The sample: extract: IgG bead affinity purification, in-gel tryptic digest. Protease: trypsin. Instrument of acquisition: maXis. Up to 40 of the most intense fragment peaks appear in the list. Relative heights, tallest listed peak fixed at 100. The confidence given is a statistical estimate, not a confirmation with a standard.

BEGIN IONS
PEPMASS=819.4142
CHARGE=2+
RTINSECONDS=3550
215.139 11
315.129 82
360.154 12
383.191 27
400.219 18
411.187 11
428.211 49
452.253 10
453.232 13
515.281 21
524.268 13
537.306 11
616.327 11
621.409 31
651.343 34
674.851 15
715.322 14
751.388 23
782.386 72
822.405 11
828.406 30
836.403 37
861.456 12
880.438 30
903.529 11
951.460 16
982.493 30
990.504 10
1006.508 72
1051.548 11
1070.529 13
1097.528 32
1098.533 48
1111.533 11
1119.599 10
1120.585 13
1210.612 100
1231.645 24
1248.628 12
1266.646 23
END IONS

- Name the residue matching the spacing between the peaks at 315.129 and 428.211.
  For a gap of 113.082, the match is leucine or isoleucine (L/I), with residue mass 113.084.

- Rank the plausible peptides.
  ANEILDTVMNNYIK, probability 99%

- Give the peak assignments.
  - y4, 537.306
- y5, 651.343
- y6, 782.386
- y8, 982.493
- y9, 1097.528
- y10, 1210.612
- b3, 315.129
- b4, 428.211
- b4-NH3, 411.187
- b5-NH3, 524.268
- a4, 400.219